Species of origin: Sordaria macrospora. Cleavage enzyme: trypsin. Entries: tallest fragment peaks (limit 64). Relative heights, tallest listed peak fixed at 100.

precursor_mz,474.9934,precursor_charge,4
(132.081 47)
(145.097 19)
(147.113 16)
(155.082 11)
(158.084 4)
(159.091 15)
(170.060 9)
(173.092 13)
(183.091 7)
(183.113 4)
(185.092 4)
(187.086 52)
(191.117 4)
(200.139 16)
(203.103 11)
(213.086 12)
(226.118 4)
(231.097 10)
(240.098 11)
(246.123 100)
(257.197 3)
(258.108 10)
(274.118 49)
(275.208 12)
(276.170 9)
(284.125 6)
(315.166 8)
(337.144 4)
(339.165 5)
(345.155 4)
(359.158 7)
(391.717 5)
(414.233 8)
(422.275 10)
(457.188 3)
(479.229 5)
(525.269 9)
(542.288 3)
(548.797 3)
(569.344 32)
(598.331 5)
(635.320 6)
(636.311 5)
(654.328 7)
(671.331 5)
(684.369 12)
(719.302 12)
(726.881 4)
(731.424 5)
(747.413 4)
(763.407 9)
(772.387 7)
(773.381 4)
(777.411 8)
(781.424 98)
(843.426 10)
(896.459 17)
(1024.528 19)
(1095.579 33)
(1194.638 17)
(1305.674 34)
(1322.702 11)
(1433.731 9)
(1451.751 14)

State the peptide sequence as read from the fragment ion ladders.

The uncharged mass of the precursor at m/z 474.9934 (4+) is 1895.944 Da.

Series: y; read from: C-terminus; start: water plus a proton (19.018):
y1 147.113: +128.095 = K
y2 275.208: +128.095 = K
y3 422.275: +147.067 = F
y4 569.344: +147.069 = F
y5 684.369: +115.025 = D
y6 781.424: +97.055 = P
y7 896.459: +115.035 = D
y9 1095.579: +199.120 = a gap, perhaps A + K
y10 1194.638: +99.059 = V
y11 1322.702: +128.064 = Q
y12 1451.751: +129.049 = E
Gap from the last y ion to MH+: 445.20 = a gap, not read here

b ions, from the N-terminus, starting at a proton (1.007):
b2 274.118: +273.111 = a gap, perhaps C(+57.02) + L/I, or S + W
b3 345.155: +71.037 = A

Joining the ladders at b 345.155 and y 1451.751: 101.05 = T

Combined: <273.111>ATEQV<199.120>DPDFFKK. These steps give only the mass of each gap.

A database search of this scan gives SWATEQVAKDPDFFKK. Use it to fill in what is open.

273.111 Da is SW, whose residues add up to 273.111.
199.120 Da is AK, whose residues add up to 199.132.
The peptide's calculated mass is 1895.942 Da.

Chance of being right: 0.99
Peak annotations: 145.10 = int. AT-CO, 147.11 = y1, 155.08 = int. AT-H2O, 159.09 = imm. W, 173.09 = int. AT, 185.09 = int. DP-CO, 200.14 = int. AK, 203.10 = int. TE-CO, 213.09 = int. DP, 231.10 = int. TE, 240.10 = int. EQ-H2O, 246.12 = a2, 257.20 = y2-H2O, 258.11 = int. EQ, 274.12 = b2, 275.21 = y2, 276.17 = int. FK, 315.17 = int. AKD, 345.16 = b3, 359.16 = int. TEQ, 414.23 = int. VAKD, 422.28 = y3, 569.34 = y4, 635.32 = int. PDFFK, 684.37 = y5, 763.41 = y6-H2O, 781.42 = y6, 896.46 = y7, 1095.58 = y9, 1194.64 = y10, 1305.67 = y11-NH3, 1322.70 = y11, 1433.73 = y12-H2O, 1451.75 = y12